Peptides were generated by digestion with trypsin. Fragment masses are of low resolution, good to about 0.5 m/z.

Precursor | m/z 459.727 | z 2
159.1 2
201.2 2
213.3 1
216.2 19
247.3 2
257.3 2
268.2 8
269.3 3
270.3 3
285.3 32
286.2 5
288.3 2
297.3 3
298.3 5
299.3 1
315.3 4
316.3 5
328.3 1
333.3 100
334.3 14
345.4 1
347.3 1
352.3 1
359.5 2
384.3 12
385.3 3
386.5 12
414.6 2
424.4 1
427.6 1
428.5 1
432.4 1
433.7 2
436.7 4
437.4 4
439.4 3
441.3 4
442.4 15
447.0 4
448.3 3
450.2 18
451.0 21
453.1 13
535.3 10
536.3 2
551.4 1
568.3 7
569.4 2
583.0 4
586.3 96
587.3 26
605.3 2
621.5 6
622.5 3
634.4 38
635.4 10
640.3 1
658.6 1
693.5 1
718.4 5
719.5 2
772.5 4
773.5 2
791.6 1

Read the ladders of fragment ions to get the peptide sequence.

Precursor neutral mass is 917.439 Da (m/z 459.727, charge state 2+).

y ladder (C-terminus first), start = water + proton (19.018):
y2 333.3: +314.3 = maybe K/Q + W; order not shown
y3 448.3: +115.0 = D
y4 535.3: +87.0 = S
y5 634.4: +99.1 = V
Delta (MH+ - last y): 284.0 = maybe F + H, or H + M(+15.99), or K/Q + R; order not shown

b series, N-terminal end first, starting from the mass of a proton (1.007):
b2 285.3: +284.3 = maybe F + H, or H + M(+15.99), or K/Q + R; order not shown
b3 384.3: +99.0 = V
b5 586.3: +202.0 = maybe A + M, or C + V, or D + S, or T + T; order not shown
b6 772.5: +186.2 = W
Spacing between the final b ion and MH+ minus water: 127.9 = K/Q

Partial sequence: [284.3 Da]VSDW(K/Q).

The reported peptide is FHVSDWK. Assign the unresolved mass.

- FH: calculated 284.127, observed 284.3
Whole peptide: calculated 917.440 Da, measured 917.439.

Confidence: high, 95%
Explained peaks: y2 at 333.3, y3 at 448.3, y4 at 535.3, y5 at 634.4, y6++ at 386.5, b2 at 285.3, b3 at 384.3, b5 at 586.3, b6 at 772.5, y2-H2O at 315.3, y2-NH3 at 316.3, b5-H2O at 568.3, a2 at 257.3, prec-H2O++ at 451.0, b3 isotope at 385.3, y4 isotope at 536.3, b5-H2O isotope at 569.4, b5 isotope at 587.3, y5 isotope at 635.4, b6 isotope at 773.5